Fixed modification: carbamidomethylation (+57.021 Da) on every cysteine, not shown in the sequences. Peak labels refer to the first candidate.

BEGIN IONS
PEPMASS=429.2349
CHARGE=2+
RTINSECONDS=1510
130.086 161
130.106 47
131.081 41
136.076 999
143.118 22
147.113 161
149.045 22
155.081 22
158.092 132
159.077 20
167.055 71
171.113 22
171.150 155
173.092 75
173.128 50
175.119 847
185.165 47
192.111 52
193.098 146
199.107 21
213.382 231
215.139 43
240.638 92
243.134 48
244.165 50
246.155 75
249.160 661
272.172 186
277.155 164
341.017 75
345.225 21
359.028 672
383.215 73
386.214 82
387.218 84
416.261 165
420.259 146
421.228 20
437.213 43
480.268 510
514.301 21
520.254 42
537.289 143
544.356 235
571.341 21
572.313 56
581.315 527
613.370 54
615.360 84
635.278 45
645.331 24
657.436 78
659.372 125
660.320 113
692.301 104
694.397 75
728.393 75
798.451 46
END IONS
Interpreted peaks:
imm(Y) 136.076
y1-NH3 158.092
int TP-CO 171.113
y1 175.119
int TP 199.107
int LT 215.139
y4++ 240.638
y2 246.155
a2 249.160
b2 277.155
y3 383.215
y4 480.268
y5 581.315
y6 694.397
Proposed peptide: YLTPHAR (99%)
Modifications: none; Mass error: -0.3 ppm; Share of listed intensity explained: 50%; Bonds covered: 6 of 6; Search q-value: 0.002; Neutral mass: 856.455 Da

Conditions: Protease: trypsin. Instrument used: Q Exactive.